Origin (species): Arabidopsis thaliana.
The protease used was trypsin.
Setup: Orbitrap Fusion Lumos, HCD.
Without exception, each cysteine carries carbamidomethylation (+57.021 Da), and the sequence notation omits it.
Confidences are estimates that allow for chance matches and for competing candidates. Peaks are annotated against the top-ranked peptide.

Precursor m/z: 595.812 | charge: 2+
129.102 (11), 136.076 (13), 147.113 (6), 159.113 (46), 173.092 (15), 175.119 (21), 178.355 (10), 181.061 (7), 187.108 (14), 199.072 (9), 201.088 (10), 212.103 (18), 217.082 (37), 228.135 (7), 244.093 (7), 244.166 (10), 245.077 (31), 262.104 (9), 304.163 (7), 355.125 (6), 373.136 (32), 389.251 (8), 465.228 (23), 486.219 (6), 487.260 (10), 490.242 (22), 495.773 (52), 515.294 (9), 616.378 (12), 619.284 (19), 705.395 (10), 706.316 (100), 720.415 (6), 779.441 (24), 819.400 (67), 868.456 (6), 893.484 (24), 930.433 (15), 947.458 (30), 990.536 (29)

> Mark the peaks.
175.119 = y1+ +R; 389.251 = y3+ +TI; 616.378 = y5+ +NL; 779.441 = y6+ +Y; 893.484 = y7+ +N; 990.536 = y8+ +P; 495.773 = y8++; 201.088 = b2+ +AE; 487.260 = y8-NH3++; 173.092 = a2+; 136.076 = imm. Y

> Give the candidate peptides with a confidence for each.
AEPNYNLTIR, almost certain